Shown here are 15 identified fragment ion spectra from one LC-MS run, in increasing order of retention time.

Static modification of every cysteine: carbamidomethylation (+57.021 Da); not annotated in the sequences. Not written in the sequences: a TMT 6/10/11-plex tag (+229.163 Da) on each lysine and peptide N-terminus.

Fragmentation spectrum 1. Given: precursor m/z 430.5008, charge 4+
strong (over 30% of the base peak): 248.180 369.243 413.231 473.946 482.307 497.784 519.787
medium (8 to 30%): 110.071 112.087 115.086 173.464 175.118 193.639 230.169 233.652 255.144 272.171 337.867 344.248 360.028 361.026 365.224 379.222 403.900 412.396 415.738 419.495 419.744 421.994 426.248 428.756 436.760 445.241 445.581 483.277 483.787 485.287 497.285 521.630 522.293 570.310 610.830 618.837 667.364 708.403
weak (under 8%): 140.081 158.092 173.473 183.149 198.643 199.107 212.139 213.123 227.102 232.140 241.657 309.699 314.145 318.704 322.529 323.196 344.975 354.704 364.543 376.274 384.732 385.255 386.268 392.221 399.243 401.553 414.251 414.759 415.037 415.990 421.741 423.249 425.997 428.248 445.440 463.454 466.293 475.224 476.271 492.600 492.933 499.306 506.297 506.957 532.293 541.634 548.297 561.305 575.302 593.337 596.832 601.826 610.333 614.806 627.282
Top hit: RPPTSSRPEPLPR - 99%
Modifications: only the fixed ones
Chemical formula: C72[13C]4H128N23[15N]O21
Precursor mass error: -2.9 ppm
Explained intensity: 52%
Measured neutral mass: 1717.974 Da
Peaks accounted for:
  175.118 y1
  272.171 y2
  385.255 y3
  482.307 y4
  241.657 y4^2+
  708.403 y6
  354.704 y6^2+
  476.271 y8^2+
  519.787 y9^2+
  570.310 y10^2+
  618.837 y11^2+
  667.364 y12^2+
  445.241 y12^3+
  386.268 b1
  193.639 b1^2+
  384.732 b5^2+
  428.248 b6^2+
  506.297 b7^2+
  337.867 b7^3+
  413.231 b9^3+
  445.581 b10^3+
  483.277 b11^3+
  158.092 y1-NH3
  255.144 y2-NH3
  593.337 y5-H2O
  561.305 y10-H2O^2+
  466.293 b2-NH3
  233.652 b2-NH3^2+
  497.784 b7-NH3^2+
  610.830 b9-NH3^2+
  425.997 prec-H2O^4+
  426.248 prec-NH3^4+
  199.107 internal-PT
  227.102 internal-PE
  112.087 imm. R-NH3
  230.169 cleaved tag

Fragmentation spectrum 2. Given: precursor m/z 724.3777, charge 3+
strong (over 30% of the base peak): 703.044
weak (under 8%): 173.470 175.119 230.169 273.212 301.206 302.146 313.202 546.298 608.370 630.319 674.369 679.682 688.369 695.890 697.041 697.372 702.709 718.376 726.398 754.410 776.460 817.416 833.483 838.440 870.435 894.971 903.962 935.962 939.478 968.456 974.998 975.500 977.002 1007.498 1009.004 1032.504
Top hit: APARPAGPQQSGSTM[Oxidation]GLSGR - 90%
Modifications: oxidation on M15
Chemical formula: C86[13C]4H152N29[15N]O30S
Precursor mass error: -0.1 ppm
Explained intensity: 71%
Measured neutral mass: 2170.111 Da
Peaks accounted for:
  175.119 y1
  935.962 y19^2+
  301.206 b1
  313.202 b4^2+
  674.369 b12^2+
  870.435 b16^2+
  302.146 y3-NH3
  817.416 y9-CH4SO
  1032.504 y11-CH4SO
  903.962 y19-CH4SO^2+
  608.370 b4-NH3
  776.460 b6-NH3
  833.483 b7-NH3
  273.212 a1
  703.044 prec-CH4SO^3+
  718.376 prec-H2O^3+
  230.169 cleaved tag

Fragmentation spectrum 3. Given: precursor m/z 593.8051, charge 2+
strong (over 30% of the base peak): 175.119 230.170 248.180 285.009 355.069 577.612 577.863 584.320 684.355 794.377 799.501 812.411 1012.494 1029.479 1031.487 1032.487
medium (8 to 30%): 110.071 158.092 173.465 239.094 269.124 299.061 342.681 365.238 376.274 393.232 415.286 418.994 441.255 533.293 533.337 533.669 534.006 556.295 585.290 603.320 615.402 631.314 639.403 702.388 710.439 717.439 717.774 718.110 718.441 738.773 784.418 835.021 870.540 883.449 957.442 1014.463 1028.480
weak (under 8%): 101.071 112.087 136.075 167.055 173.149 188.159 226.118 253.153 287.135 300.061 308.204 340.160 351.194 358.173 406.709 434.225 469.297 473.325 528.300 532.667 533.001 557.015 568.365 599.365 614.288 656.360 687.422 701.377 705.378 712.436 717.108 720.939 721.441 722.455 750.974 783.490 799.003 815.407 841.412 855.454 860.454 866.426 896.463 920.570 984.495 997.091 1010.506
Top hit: YYQQAER - 99%
Modifications: only the fixed ones
Chemical formula: C50[13C]4H80N13[15N]O16
Precursor mass error: -2.1 ppm
Explained intensity: 28%
Measured neutral mass: 1185.596 Da
Peaks accounted for:
  175.119 y1
  631.314 y5
  794.377 y6
  393.232 b1
  556.295 b2
  684.355 b3
  812.411 b4
  883.449 b5
  1012.494 b6
  158.092 y1-NH3
  287.135 y2-NH3
  358.173 y3-NH3
  614.288 y5-NH3
  866.426 b5-NH3
  365.238 a1
  528.300 a2
  656.360 a3
  784.418 a4
  855.454 a5
  984.495 a6
  585.290 prec-NH3^2+
  101.071 imm. Q
  112.087 imm. R-NH3
  136.075 imm. Y
  230.170 cleaved tag

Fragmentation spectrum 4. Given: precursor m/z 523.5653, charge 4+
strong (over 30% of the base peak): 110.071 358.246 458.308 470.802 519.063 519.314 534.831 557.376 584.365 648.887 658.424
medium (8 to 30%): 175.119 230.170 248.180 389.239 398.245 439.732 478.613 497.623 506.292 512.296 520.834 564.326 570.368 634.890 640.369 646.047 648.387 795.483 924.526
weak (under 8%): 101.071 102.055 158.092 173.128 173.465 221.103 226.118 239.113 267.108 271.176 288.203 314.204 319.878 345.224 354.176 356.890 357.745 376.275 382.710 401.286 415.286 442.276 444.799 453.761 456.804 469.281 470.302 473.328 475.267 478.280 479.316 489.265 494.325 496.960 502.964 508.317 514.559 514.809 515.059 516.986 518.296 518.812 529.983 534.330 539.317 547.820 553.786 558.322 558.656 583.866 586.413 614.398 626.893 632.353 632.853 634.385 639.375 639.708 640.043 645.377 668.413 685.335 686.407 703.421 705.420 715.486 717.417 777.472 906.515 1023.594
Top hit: AGKPQQVEHTVGILR - 99%
Modifications: only the fixed ones
Chemical formula: C87[13C]8H161N25[15N]2O25
Precursor mass error: -2.2 ppm
Explained intensity: 71%
Measured neutral mass: 2090.232 Da
Peaks accounted for:
  175.119 y1
  288.203 y2
  401.286 y3
  458.308 y4
  557.376 y5
  658.424 y6
  795.483 y7
  398.245 y7^2+
  924.526 y8
  1023.594 y9
  512.296 y9^2+
  715.486 b3
  358.246 b3^2+
  470.802 b5^2+
  534.831 b6^2+
  584.365 b7^2+
  648.887 b8^2+
  717.417 b9^2+
  478.613 b9^3+
  564.326 b12^3+
  158.092 y1-NH3
  271.176 y2-NH3
  777.472 y7-H2O
  389.239 y7-H2O^2+
  906.515 y8-H2O
  453.761 y8-H2O^2+
  519.063 prec-H2O^4+
  519.314 prec-NH3^4+
  221.103 internal-HT-H2O
  226.118 internal-PQ
  239.113 internal-HT
  267.108 internal-EH
  354.176 internal-PQQ
  415.286 internal-GK
  101.071 imm. Q
  102.055 imm. E
  110.071 imm. H
  230.170 cleaved tag

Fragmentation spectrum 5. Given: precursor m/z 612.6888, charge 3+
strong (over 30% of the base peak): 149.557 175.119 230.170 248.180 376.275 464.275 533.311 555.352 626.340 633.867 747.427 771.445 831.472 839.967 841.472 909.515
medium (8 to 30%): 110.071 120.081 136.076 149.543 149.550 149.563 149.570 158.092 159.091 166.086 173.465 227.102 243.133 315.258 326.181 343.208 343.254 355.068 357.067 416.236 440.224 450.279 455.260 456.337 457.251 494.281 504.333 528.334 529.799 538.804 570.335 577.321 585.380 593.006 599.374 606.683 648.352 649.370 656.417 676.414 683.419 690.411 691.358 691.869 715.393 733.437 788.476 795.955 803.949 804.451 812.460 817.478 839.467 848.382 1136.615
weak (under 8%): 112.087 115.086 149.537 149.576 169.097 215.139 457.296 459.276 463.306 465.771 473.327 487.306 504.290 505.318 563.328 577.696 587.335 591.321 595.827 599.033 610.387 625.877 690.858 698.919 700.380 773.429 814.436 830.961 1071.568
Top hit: IIEADRPEIINPAR - 99%
Modifications: only the fixed ones
Chemical formula: C78[13C]4H139N22[15N]O24
Precursor mass error: -1.2 ppm
Explained intensity: 52%
Measured neutral mass: 1835.045 Da
Peaks accounted for:
  175.119 y1
  343.208 y3
  457.251 y4
  570.335 y5
  683.419 y6
  812.460 y7
  909.515 y8
  455.260 y8^2+
  533.311 y9^2+
  626.340 y11^2+
  690.858 y12^2+
  343.254 b1
  456.337 b2
  585.380 b3
  656.417 b4
  771.445 b5
  464.275 b6^2+
  577.321 b8^2+
  633.867 b9^2+
  690.411 b10^2+
  747.427 b11^2+
  795.955 b12^2+
  831.472 b13^2+
  158.092 y1-NH3
  326.181 y3-NH3
  440.224 y4-NH3
  504.290 b7-NH3^2+
  1136.615 b8-NH3
  315.258 a1
  606.683 prec-H2O^3+
  169.097 internal-PA
  215.139 internal-IE-CO
  227.102 internal-PE
  243.133 internal-IE
  112.087 imm. R-NH3
  230.170 cleaved tag
  691.358 y12^2+ isotope

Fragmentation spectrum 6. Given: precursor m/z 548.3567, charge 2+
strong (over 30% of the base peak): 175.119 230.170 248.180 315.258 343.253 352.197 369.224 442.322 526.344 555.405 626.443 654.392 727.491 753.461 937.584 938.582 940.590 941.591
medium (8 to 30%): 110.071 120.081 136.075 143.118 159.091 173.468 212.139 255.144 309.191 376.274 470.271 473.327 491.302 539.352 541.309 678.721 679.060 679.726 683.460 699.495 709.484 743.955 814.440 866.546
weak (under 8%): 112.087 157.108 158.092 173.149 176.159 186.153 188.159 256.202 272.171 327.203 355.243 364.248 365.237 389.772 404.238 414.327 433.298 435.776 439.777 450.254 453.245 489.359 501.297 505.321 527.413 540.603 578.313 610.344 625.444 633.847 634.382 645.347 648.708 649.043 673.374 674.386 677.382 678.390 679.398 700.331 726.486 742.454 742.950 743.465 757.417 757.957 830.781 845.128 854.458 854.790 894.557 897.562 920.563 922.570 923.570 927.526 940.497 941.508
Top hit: IVLATPPR - 99%
Modifications: only the fixed ones
Chemical formula: C48[13C]4H91N12[15N]O12
Precursor mass error: -2.4 ppm
Explained intensity: 49%
Measured neutral mass: 1094.699 Da
Peaks accounted for:
  175.119 y1
  272.171 y2
  369.224 y3
  470.271 y4
  541.309 y5
  654.392 y6
  753.461 y7
  343.253 b1
  442.322 b2
  555.405 b3
  626.443 b4
  727.491 b5
  157.108 y1-H2O
  158.092 y1-NH3
  255.144 y2-NH3
  352.197 y3-NH3
  453.245 y4-NH3
  709.484 b5-H2O
  315.258 a1
  414.327 a2
  527.413 a3
  699.495 a5
  539.352 prec-H2O^2+
  112.087 imm. R-NH3
  230.170 cleaved tag

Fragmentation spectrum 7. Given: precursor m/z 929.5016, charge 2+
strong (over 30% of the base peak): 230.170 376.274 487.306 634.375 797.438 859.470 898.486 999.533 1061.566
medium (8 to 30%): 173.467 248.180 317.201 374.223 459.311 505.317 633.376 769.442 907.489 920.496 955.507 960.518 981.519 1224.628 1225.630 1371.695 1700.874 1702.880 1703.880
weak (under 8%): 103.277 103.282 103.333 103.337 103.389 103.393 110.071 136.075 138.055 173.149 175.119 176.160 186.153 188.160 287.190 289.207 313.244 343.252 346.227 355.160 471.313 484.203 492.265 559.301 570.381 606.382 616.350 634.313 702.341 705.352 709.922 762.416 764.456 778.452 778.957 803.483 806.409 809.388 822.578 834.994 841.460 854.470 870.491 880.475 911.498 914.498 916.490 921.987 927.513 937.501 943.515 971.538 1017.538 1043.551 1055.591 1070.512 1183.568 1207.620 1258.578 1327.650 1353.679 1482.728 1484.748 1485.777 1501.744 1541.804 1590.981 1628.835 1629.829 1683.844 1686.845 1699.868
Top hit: SGIFYTTPEQEK - 99%
Modifications: only the fixed ones
Chemical formula: C79[13C]8H134N16[15N]2O26
Precursor mass error: -2.1 ppm
Explained intensity: 72%
Measured neutral mass: 1856.989 Da
Peaks accounted for:
  376.274 y1
  505.317 y2
  633.376 y3
  762.416 y4
  859.470 y5
  960.518 y6
  1061.566 y7
  1224.628 y8
  1371.695 y9
  1541.804 y11
  317.201 b1
  374.223 b2
  487.306 b3
  634.375 b4
  797.438 b5
  898.486 b6
  999.533 b7
  1225.630 b9
  1353.679 b10
  1482.728 b11
  616.350 y3-NH3
  841.460 y5-H2O
  1043.551 y7-H2O
  880.475 b6-H2O
  981.519 b7-H2O
  1207.620 b9-H2O
  289.207 a1
  346.227 a2
  459.311 a3
  606.382 a4
  769.442 a5
  870.491 a6
  971.538 a7
  920.496 prec-H2O^2+
  355.160 internal-PEQ
  484.203 internal-PEQE
  136.075 imm. Y
  230.170 cleaved tag

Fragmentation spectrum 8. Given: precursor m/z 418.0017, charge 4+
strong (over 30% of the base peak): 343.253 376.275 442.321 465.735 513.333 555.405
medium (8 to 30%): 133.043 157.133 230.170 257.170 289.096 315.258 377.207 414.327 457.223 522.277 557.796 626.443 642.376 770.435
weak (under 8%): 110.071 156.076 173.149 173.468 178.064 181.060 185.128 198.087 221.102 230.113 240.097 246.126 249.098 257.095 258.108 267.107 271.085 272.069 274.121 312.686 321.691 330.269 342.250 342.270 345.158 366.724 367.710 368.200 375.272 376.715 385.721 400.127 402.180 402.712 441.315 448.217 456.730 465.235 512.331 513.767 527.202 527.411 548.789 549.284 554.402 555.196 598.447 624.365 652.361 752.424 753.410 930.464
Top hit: LVIALCQEHK - 99%
Modifications: only the fixed ones
Chemical formula: C69[13C]8H131N17[15N]2O19S
Precursor mass error: -1.3 ppm
Explained intensity: 91%
Measured neutral mass: 1667.978 Da
Peaks accounted for:
  376.275 y1
  513.333 y2
  257.170 y2^2+
  642.376 y3
  321.691 y3^2+
  770.435 y4
  385.721 y4^2+
  930.464 y5
  465.735 y5^2+
  522.277 y6^2+
  557.796 y7^2+
  343.253 b1
  442.321 b2
  555.405 b3
  626.443 b4
  624.365 y3-H2O
  312.686 y3-H2O^2+
  752.424 y4-H2O
  753.410 y4-NH3
  376.715 y4-H2O^2+
  377.207 y4-NH3^2+
  456.730 y5-H2O^2+
  457.223 y5-NH3^2+
  513.767 y6-NH3^2+
  548.789 y7-H2O^2+
  549.284 y7-NH3^2+
  315.258 a1
  414.327 a2
  527.411 a3
  598.447 a4
  157.133 internal-IA-CO
  185.128 internal-IA
  230.113 internal-QE-CO
  240.097 internal-QE-H2O
  246.126 internal-LC-CO
  249.098 internal-EH-H2O
  258.108 internal-QE
  267.107 internal-EH
  274.121 internal-LC
  289.096 internal-CQ
  345.158 internal-ALC
  402.180 internal-LCQ
  555.196 internal-CQEH
  110.071 imm. H
  133.043 imm. C(cam)
  230.170 cleaved tag

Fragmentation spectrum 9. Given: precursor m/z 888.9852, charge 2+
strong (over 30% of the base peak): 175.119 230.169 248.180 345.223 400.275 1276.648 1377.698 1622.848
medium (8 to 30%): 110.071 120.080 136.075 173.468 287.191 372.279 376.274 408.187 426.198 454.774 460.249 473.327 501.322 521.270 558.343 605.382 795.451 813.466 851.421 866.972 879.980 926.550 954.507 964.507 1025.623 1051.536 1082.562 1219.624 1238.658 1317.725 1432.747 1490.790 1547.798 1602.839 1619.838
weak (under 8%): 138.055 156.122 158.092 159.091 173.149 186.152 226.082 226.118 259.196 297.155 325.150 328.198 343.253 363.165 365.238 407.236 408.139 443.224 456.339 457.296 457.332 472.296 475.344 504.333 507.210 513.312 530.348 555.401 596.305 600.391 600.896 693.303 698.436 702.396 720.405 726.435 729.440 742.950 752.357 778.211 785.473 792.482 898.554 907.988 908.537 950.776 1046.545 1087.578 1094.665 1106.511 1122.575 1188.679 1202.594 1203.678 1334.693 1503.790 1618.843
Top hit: GITGPASIVYEDAVR - 99%
Modifications: only the fixed ones
Chemical formula: C76[13C]4H130N19[15N]O25
Precursor mass error: -3.5 ppm
Explained intensity: 58%
Measured neutral mass: 1775.956 Da
Peaks accounted for:
  175.119 y1
  345.223 y3
  460.249 y4
  752.357 y6
  851.421 y7
  964.507 y8
  1051.536 y9
  1122.575 y10
  1219.624 y11
  1276.648 y12
  1377.698 y13
  1490.790 y14
  287.191 b1
  400.275 b2
  501.322 b3
  558.343 b4
  726.435 b6
  813.466 b7
  926.550 b8
  1025.623 b9
  1188.679 b10
  1317.725 b11
  1432.747 b12
  1503.790 b13
  1602.839 b14
  158.092 y1-NH3
  328.198 y3-NH3
  443.224 y4-NH3
  1202.594 y11-NH3
  795.451 b7-H2O
  908.537 b8-H2O
  259.196 a1
  372.279 a2
  473.327 a3
  530.348 a4
  698.436 a6
  785.473 a7
  898.554 a8
  879.980 prec-H2O^2+
  226.118 internal-GPA
  408.139 internal-YED
  507.210 internal-VYED
  136.075 imm. Y
  230.169 cleaved tag

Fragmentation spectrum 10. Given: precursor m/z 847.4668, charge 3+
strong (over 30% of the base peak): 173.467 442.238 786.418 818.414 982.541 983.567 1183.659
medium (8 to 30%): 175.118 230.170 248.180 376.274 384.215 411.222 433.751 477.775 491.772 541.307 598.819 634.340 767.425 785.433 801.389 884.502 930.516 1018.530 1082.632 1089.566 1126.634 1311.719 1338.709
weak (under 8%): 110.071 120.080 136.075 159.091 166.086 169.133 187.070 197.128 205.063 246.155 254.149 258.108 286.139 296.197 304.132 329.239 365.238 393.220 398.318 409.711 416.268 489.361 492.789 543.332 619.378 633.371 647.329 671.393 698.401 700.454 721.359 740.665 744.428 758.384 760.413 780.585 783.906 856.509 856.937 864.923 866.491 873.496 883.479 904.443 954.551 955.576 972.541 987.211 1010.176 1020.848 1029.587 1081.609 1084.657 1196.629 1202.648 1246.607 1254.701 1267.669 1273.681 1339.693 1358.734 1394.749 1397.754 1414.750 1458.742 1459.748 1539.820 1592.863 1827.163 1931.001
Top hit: VSPGQSVVVM[Oxidation]GAGPVGLLCAAVAR - 99%
Modifications: oxidation on M10
Chemical formula: C107[13C]4H191N30[15N]O32S2
Precursor mass error: -1.2 ppm
Explained intensity: 30%
Measured neutral mass: 2539.379 Da
Peaks accounted for:
  175.118 y1
  246.155 y2
  647.329 y6
  760.413 y7
  873.496 y8
  930.516 y9
  1029.587 y10
  1126.634 y11
  1183.659 y12
  1254.701 y13
  1311.719 y14
  1458.742 y15
  329.239 b1
  416.268 b2
  698.401 b5
  785.433 b6
  884.502 b7
  983.567 b8
  1082.632 b9
  1414.750 b13
  1394.749 y15-CH4SO
  721.359 y15-NH3^2+
  767.425 b6-H2O
  866.491 b7-H2O
  1592.863 b15-H2O
  856.509 a7
  955.576 a8
  254.149 internal-GPV
  304.132 internal-VM[Oxidation]G
  230.170 cleaved tag
Another precursor seems to contribute: EIAAGDPVVDAAIASIPPSAYQR (3+, m/z 847.45): b3 543.332, b5 671.393, b6 786.418, y7 818.414, b8 982.541, y9 1018.530, b9 1081.609, y10 1089.566, b10 1196.629, y11 1202.648, b11 1267.669, y12 1273.681, b12 1338.709, y14 1459.748

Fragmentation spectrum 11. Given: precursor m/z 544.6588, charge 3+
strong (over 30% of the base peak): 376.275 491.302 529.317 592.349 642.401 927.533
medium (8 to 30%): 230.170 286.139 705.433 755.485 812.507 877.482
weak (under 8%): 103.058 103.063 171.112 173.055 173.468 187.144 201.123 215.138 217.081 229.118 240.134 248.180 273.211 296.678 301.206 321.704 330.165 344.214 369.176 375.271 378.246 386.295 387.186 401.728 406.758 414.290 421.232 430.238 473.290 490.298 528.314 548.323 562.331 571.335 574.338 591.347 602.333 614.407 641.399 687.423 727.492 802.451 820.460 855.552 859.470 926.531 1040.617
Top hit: AIDILGDLTDK - 99%
Modifications: only the fixed ones
Chemical formula: C67[13C]8H128N14[15N]2O23
Precursor mass error: -0.1 ppm
Explained intensity: 93%
Measured neutral mass: 1630.955 Da
Peaks accounted for:
  376.275 y1
  491.302 y2
  592.349 y3
  296.678 y3^2+
  705.433 y4
  820.460 y5
  877.482 y6
  301.206 b1
  414.290 b2
  529.317 b3
  642.401 b4
  755.485 b5
  812.507 b6
  927.533 b7
  1040.617 b8
  473.290 y2-H2O
  574.338 y3-H2O
  687.423 y4-H2O
  344.214 y4-H2O^2+
  802.451 y5-H2O
  401.728 y5-H2O^2+
  859.470 y6-H2O
  430.238 y6-H2O^2+
  273.211 a1
  386.295 a2
  614.407 a4
  727.492 a5
  171.112 internal-LG
  173.055 internal-GD
  187.144 internal-LT-CO
  201.123 internal-ID-CO
  215.138 internal-LT
  217.081 internal-TD
  229.118 internal-ID
  286.139 internal-LGD
  330.165 internal-DLT
  387.186 internal-GDLT
  230.170 cleaved tag

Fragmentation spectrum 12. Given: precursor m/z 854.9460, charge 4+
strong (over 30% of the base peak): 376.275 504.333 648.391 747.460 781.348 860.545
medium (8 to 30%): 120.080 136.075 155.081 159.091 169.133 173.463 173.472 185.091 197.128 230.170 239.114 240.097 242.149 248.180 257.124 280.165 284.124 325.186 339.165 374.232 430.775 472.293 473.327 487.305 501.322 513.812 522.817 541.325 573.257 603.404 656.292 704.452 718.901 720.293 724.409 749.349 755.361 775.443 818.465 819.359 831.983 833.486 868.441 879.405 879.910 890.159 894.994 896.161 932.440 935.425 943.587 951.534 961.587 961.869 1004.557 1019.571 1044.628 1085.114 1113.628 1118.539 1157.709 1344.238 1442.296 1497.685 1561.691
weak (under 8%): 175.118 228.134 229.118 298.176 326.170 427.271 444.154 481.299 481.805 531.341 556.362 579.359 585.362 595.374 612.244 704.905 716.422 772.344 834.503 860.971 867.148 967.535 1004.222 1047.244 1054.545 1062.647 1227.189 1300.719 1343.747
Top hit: TAVFVLTTLQQVEPVPGECSVLVM[Oxidation]CHTR - 99%
Modifications: oxidation on M24
Chemical formula: C146[13C]4H247N38[15N]O45S3
Precursor mass error: +1.3 ppm
Explained intensity: 43%
Measured neutral mass: 3415.755 Da
Peaks accounted for:
  175.118 y1
  573.257 y4
  720.293 y5
  819.359 y6
  932.440 y7
  1118.539 y9
  1561.691 y13
  781.348 y13^2+
  879.405 y15^2+
  501.322 b3
  648.391 b4
  747.460 b5
  860.545 b6
  961.587 b7
  1062.647 b8
  656.292 y5-CH4SO
  755.361 y6-CH4SO
  868.441 y7-CH4SO
  1054.545 y9-CH4SO
  1497.685 y13-CH4SO
  749.349 y13-CH4SO^2+
  772.344 y13-H2O^2+
  935.425 y16-NH3^2+
  943.587 b7-H2O
  1044.628 b8-H2O
  1157.709 b9-H2O
  473.327 a3
  284.124 internal-PGE
  326.170 internal-VEP
  444.154 internal-PGEC
  120.080 imm. F
  230.170 cleaved tag
  879.910 y15^2+ isotope

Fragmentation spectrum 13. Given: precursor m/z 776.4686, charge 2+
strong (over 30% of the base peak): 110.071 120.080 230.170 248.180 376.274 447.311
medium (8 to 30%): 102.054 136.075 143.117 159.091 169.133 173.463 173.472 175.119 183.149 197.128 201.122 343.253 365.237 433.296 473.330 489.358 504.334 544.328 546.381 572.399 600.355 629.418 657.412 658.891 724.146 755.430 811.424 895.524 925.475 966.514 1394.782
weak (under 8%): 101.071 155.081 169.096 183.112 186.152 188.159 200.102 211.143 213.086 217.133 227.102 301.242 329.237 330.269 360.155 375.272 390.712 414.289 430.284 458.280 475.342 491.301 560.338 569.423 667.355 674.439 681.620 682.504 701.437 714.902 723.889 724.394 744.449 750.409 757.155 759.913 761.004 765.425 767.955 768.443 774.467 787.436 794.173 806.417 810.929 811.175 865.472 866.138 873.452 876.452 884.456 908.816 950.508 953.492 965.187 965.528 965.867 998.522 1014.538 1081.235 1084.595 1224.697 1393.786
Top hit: VTNLPFFQK - 98%
Modifications: only the fixed ones
Chemical formula: C69[13C]8H120N14[15N]2O17
Precursor mass error: +0.0 ppm
Explained intensity: 29%
Measured neutral mass: 1550.923 Da
Peaks accounted for:
  376.274 y1
  504.334 y2
  895.524 y5
  329.237 b1
  430.284 b2
  544.328 b3
  657.412 b4
  301.242 a1
  629.418 a4
  767.955 prec-NH3^2+
  101.071 imm. Q
  120.080 imm. F
  230.170 cleaved tag

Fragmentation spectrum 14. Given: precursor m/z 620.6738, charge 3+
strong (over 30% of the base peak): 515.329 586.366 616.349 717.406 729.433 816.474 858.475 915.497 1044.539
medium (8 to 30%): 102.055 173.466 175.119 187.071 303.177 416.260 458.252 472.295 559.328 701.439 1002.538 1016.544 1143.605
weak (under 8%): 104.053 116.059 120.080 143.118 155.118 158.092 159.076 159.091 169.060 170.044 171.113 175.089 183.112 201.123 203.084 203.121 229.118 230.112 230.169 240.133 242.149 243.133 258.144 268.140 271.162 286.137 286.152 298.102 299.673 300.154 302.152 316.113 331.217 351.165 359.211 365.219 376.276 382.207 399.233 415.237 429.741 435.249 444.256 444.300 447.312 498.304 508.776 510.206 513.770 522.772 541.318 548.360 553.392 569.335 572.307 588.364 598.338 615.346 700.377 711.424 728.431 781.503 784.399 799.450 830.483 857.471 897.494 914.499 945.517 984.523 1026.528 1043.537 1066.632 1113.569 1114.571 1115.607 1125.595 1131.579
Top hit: EISGLEGEVMAVLQR - 99%
Modifications: only the fixed ones
Chemical formula: C77[13C]4H139N20[15N]O26S
Precursor mass error: -1.6 ppm
Explained intensity: 89%
Measured neutral mass: 1859.000 Da
Peaks accounted for:
  175.119 y1
  303.177 y2
  416.260 y3
  515.329 y4
  586.366 y5
  717.406 y6
  816.474 y7
  945.517 y8
  1002.538 y9
  1131.579 y10
  359.211 b1
  472.295 b2
  559.328 b3
  616.349 b4
  729.433 b5
  858.475 b6
  915.497 b7
  1044.539 b8
  1143.605 b9
  158.092 y1-NH3
  286.152 y2-NH3
  399.233 y3-NH3
  498.304 y4-NH3
  569.335 y5-NH3
  700.377 y6-NH3
  799.450 y7-NH3
  984.523 y9-H2O
  1113.569 y10-H2O
  541.318 b3-H2O
  598.338 b4-H2O
  711.424 b5-H2O
  897.494 b7-H2O
  1026.528 b8-H2O
  1125.595 b9-H2O
  331.217 a1
  444.300 a2
  701.439 a5
  830.483 a6
  1016.544 a8
  1115.607 a9
  143.118 internal-GL-CO
  159.076 internal-EG-CO
  169.060 internal-EG-H2O
  171.113 internal-GL
  175.089 internal-MA-CO
  183.112 internal-IS-H2O
  187.071 internal-EG
  201.123 internal-IS
  203.084 internal-MA
  229.118 internal-EV
  240.133 internal-ISG-H2O
  242.149 internal-LQ
  243.133 internal-LE
  258.144 internal-ISG
  286.137 internal-GEV
  298.102 internal-EGE-H2O
  300.154 internal-GLE
  302.152 internal-VMA
  316.113 internal-EGE
  415.237 internal-MAVL
  102.055 imm. E
  104.053 imm. M
  230.169 cleaved tag
  1114.571 y10-H2O isotope

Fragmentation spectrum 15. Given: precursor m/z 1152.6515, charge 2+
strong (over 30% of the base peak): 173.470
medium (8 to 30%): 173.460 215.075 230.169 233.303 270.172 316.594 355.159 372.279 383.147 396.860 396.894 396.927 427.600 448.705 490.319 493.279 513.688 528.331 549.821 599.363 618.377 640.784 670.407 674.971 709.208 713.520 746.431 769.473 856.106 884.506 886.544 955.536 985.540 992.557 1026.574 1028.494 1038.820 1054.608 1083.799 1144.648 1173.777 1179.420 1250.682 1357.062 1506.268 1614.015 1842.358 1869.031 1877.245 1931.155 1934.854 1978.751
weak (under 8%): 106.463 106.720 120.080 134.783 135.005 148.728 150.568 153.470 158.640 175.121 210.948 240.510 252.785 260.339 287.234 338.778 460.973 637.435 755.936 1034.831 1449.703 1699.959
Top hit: GIQAAVDAVVEYLQQNK - 99%
Modifications: only the fixed ones
Chemical formula: C97[13C]8H172N24[15N]2O31
Precursor mass error: -0.3 ppm
Explained intensity: 23%
Measured neutral mass: 2303.288 Da
Peaks accounted for:
  490.319 y2
  618.377 y3
  746.431 y4
  1250.682 y8
  528.331 b3
  599.363 b4
  670.407 b5
  769.473 b6
  884.506 b7
  955.536 b8
  1054.608 b9
  372.279 a2
  230.169 cleaved tag

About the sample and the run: Organism of origin: Thermochaetoides thermophila. The sample: strain: CGMCC 3.17990; material: mycelium; medium: CCM medium; time: 3 days growth; temperature: 30, 50 and 55 °C mixed in one TMT set; fraction: 18. Proteins were cut into peptides with trypsin. Precursors were fragmented using HCD; instrument: Q Exactive Plus.